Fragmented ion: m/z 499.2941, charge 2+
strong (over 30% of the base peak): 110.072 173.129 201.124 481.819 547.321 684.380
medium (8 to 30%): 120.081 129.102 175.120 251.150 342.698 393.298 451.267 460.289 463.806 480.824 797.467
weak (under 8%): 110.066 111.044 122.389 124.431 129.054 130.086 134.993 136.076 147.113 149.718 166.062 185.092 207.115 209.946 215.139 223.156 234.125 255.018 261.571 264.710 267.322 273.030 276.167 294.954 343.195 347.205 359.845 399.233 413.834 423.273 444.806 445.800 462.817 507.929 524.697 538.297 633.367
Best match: SLIHSIATR - 99%
Modified residues: none | Molecular formula: C43H76N14O13 | Calculated monoisotopic mass: 996.5716 Da | Mass error: +2.0 ppm | Explained intensity: 64% | Source protein: Mediator of RNA polymerase II transcription subunit 23 (MED23, Q9ULK4) | Order taken from the database: S1-L2
Identified fragments:
- 547.321: y(5)
- 684.380: y(6)
- 201.124: b(2)
- 173.129: a(2)
- 110.072: immonium H
- 797.467: y(7)
- 451.267: b(4)
- 460.289: y(4)
- 251.150: internal IH
- 175.120: y(1)
- 342.698: y(6)(2+)
- 347.205: y(3)
- 633.367: b(6)-H2O
- 423.273: a(4)
- 538.297: b(5)
- 223.156: internal IH-CO
- 399.233: y(7)(2+)
- 276.167: y(2)

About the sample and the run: Organism(s): Homo sapiens. Fragmented using HCD.